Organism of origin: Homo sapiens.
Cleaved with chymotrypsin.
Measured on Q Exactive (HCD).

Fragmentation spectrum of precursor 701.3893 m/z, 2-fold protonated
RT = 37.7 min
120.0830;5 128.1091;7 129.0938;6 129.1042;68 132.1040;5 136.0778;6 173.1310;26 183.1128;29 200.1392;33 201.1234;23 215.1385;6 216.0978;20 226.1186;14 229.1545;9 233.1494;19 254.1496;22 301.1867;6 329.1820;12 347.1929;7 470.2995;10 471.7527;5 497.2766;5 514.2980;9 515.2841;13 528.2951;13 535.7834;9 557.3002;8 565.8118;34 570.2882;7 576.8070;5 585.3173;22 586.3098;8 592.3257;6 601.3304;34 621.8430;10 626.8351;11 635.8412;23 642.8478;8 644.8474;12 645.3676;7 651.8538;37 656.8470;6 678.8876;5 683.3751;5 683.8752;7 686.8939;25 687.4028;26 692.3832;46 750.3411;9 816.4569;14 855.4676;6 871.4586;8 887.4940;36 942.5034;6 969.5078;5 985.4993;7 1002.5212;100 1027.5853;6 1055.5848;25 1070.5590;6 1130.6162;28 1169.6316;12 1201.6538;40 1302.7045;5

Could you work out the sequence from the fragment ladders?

The precursor ion (m/z 701.3893, charge 2+) has a neutral mass of 1400.764 Da.

Take water plus a proton (19.018) as the start and read the y series from the C-terminus:
y1 132.1040: +113.0862 = L/I
y2 233.1494: +101.0454 = T
y3 347.1929: +114.0435 = N
y(n) 816.4569: +469.2640 = residues left unassigned
y(n) 887.4940: +71.0371 = A
y(n) 1002.5212: +115.0272 = D
y(n) 1130.6162: +128.0950 = K
y(n) 1201.6538: +71.0376 = A
y(n) 1302.7045: +101.0507 = T
From the last y ion to the intact peptide (MH+): 99.07 = V

b ions: N-terminus first, starting mass one proton (1.007):
b2 201.1234: +200.1161 = a mass that would fit L/I + S, or T + V
b(n) 515.2841: +314.1607 = a mass that would fit K + W
b(n) 871.4586: +356.1745 = residues left unassigned
b(n) 942.5034: +71.0448 = A
b(n) 1055.5848: +113.0814 = L/I
b(n) 1169.6316: +114.0468 = N
From the last b ion to the whole peptide (MH+ - H2O): 214.13 = a mass that would fit L/I + T

Joining the ladders at b 871.4586 and y 816.4569: 285.14 = a mass that would fit E + R, or V + W

Partial sequence: VTAKDA[gap 285.14]ALNTL. Any L could be I.

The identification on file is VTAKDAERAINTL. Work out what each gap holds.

285.14 Da is ER, whose residues add up to 285.144.
The whole peptide comes to 1400.762 Da, against 1400.764 measured.

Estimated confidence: confident, 99%
Fragment ions:
- y1, 132.1040
- a2, 173.1310
- b2-H2O, 183.1128
- internal-AK, 200.1392
- b2, 201.1234
- y2-H2O, 215.1385
- internal-NT, 216.0978
- y2, 233.1494
- b3-H2O, 254.1496
- internal-TAK, 301.1867
- y3-H2O, 329.1820
- y3, 347.1929
- b9^2+, 471.7527
- b5-H2O, 497.2766
- b5, 515.2841
- b10^2+, 528.2951
- y10-NH3^2+, 557.3002
- y10^2+, 565.8118
- b11-NH3^2+, 576.8070
- b11^2+, 585.3173
- y11-H2O^2+, 592.3257
- y11^2+, 601.3304
- b12-H2O^2+, 626.8351
- b12^2+, 635.8412
- y12-H2O^2+, 642.8478
- y12^2+, 651.8538
- parent-H2O^2+, 692.3832
- y7, 816.4569
- b8, 871.4586
- y8, 887.4940
- b9, 942.5034
- y9-NH3, 985.4993
- y9, 1002.5212
- a10, 1027.5853
- b10, 1055.5848
- y10, 1130.6162
- b11, 1169.6316
- y11, 1201.6538
- y12, 1302.7045